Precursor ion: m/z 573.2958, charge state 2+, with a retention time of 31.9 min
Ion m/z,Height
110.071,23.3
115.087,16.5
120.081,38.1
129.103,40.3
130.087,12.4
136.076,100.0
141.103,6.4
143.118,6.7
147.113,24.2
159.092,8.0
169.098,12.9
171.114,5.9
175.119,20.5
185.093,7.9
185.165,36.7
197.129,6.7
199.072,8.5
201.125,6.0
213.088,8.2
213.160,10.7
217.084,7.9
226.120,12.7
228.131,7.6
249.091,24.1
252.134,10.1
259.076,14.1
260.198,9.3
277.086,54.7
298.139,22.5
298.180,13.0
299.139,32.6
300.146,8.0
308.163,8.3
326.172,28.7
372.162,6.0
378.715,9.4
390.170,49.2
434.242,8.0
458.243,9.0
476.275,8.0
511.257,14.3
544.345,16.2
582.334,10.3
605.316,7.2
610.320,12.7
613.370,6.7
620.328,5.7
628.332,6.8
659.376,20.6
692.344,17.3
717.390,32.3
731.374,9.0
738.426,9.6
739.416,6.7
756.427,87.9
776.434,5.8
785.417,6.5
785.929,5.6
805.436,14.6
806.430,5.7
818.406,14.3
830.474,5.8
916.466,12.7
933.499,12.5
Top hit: M(ox)EIPDGLQVK [confident, 99%]
Modifications: oxidation on M1; Chemical formula: C49H84N12O17S; Calculated mass: 1144.5798 Da; Mass error: -2.4 ppm; Order not fixed by the main ion series: M1-E2, G6-V9
Annotated peaks: y1-H2O 129.103; y1-NH3 130.087; y1 147.113; b2-CH4SO 213.088; a2 249.091; b2-H2O 259.076; b2 277.086; b3-CH4SO 326.172; b3-H2O 372.162; y7 2+ 378.715; b3 390.170; y5 544.345; internal PDGLQV 610.320; y6 659.376; y7 756.427

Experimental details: Proteins were proteolysed with trypsin. Precursor fragmentation: HCD.